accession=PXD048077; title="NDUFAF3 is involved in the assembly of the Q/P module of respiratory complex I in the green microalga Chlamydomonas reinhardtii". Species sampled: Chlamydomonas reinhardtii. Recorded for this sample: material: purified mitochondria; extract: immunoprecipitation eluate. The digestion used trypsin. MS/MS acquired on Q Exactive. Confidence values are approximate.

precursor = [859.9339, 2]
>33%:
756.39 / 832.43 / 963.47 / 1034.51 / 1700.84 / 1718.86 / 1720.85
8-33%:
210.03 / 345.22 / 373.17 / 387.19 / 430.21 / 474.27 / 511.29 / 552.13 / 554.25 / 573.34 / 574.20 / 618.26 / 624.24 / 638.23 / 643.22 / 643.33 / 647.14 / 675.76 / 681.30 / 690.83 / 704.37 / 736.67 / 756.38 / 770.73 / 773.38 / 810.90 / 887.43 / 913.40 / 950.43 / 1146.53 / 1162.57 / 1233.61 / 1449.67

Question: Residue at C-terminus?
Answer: Arginine [R].

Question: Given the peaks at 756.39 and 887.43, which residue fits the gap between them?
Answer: The distance between the peaks is 131.04, which fits the residue mass of methionine (M), 131.04.

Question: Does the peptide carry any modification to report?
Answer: None.

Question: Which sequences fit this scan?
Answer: VGITDAQAMQMVEGLR
Match probability: 99%
Next best: none in contention

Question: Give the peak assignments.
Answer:
ion	m/z
y3	345.22
GITD internal	387.19
y4	474.27
y5	573.34
y6	704.37
b8	756.39
y14-NH3²⁺	773.38
y7	832.43
b9	887.43
y8	963.47
y9	1034.51
b11	1146.53
y10	1162.57
y11	1233.61
y13	1449.67
p	1718.86

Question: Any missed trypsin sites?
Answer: None.

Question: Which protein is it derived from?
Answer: Succinate--CoA ligase [ADP-forming] subunit beta, mitochondrial (CHLRE_17g703700v5, A8IQ05), residues 189 to 204.

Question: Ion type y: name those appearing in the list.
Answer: y3, y4, y5, y6, y7, y8, y9, y10, y11 and y13.

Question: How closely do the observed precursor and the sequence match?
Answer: The theoretical m/z is 859.9318, which gives an error of +2.4 ppm.